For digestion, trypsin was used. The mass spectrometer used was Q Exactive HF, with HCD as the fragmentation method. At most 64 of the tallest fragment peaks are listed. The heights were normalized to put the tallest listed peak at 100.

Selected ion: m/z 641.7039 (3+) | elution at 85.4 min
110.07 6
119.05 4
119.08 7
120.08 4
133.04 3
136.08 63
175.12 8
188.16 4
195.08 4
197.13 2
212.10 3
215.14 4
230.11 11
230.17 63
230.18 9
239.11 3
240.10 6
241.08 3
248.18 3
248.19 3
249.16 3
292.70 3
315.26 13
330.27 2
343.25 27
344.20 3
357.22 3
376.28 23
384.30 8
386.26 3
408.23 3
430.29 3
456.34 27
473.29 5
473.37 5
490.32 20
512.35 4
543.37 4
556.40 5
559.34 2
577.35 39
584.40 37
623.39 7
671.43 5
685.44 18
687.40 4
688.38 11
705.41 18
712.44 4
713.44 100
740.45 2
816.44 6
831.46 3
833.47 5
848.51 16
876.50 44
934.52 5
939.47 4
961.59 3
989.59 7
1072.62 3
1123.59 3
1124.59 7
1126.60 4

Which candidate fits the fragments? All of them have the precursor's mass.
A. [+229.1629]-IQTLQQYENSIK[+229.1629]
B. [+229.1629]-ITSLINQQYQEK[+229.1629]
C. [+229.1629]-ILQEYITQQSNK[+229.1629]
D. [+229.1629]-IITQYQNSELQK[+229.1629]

Answer: C

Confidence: confident
Peak identities:
- 376.28: y(1)+
- 490.32: y(2)+
- 577.35: y(3)+
- 705.41: y(4)+
- 833.47: y(5)+
- 934.52: y(6)+
- 343.25: b(1)+
- 456.34: b(2)+
- 584.40: b(3)+
- 713.44: b(4)+
- 876.50: b(5)+
- 989.59: b(6)+
- 473.29: y(2)-NH3+
- 559.34: y(3)-H2O+
- 687.40: y(4)-H2O+
- 688.38: y(4)-NH3+
- 344.20: y(4)-H2O++
- 816.44: y(5)-NH3+
- 408.23: y(5)-H2O++
- 1072.62: b(7)-H2O+
- 315.26: a(1)+
- 556.40: a(3)+
- 685.44: a(4)+
- 848.51: a(5)+
- 961.59: a(6)+
- 197.13: IT-H2O internal
- 212.10: TQ-H2O internal
- 215.14: IT internal
- 230.11: TQ internal
- 136.08: imm Y
- 230.17: intact tag